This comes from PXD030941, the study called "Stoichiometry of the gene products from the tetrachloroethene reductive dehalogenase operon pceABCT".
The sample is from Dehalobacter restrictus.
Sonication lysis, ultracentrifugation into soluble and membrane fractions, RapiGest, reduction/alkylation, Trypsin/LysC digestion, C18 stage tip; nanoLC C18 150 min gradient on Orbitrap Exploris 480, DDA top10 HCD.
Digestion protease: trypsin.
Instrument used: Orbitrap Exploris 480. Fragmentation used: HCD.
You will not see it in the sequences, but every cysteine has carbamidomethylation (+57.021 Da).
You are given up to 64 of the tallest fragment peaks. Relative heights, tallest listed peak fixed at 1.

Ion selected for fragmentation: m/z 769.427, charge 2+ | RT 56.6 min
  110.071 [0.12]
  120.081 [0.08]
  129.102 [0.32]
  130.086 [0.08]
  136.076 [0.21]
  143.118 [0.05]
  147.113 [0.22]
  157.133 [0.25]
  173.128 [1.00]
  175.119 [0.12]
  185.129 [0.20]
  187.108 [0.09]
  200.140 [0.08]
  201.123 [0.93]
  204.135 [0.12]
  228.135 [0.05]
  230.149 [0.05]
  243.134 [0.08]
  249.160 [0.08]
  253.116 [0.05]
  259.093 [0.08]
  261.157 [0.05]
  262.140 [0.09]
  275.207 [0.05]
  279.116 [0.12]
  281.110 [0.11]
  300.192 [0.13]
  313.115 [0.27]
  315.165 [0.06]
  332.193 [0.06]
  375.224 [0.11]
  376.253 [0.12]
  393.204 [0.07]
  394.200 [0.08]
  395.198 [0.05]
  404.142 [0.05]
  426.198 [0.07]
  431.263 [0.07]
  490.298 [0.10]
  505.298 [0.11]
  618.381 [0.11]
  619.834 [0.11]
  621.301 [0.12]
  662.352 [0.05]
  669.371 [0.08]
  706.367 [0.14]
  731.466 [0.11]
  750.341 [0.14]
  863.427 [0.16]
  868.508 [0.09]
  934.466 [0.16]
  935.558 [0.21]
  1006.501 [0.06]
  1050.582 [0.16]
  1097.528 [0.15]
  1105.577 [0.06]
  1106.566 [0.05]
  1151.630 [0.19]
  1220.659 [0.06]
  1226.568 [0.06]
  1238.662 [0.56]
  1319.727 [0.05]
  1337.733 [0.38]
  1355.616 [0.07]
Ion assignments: 173.13 [a2+], 201.12 [b2+], 1238.66 [y11+], 1337.73 [y12+], 129.10 [y1-H2O+], 147.11 [y1+], 935.56 [y8+], 1151.63 [y10+], 1050.58 [y9+], 300.19 [b3+], 376.25 [y3+], 505.30 [y4+], 619.83 [y11++], 731.47 [y6+], 618.38 [y5+], 187.11 [internal VS], 130.09 [y1-NH3+], 669.37 [y12++], 120.08 [imm. F], 243.13 [internal LE], 431.26 [internal GFLL], 1220.66 [y11-H2O+], 1319.73 [y12-H2O+], 261.16 [internal FL], 275.21 [y2+], 230.15 [internal TK]
Call: TVVSTDGFLLETKK - 99%
Molecular formula: C69H116N16O23; Bond coverage: 11 of 13; Taxon: Dehalobacter restrictus; Neutral mass: 1536.839 Da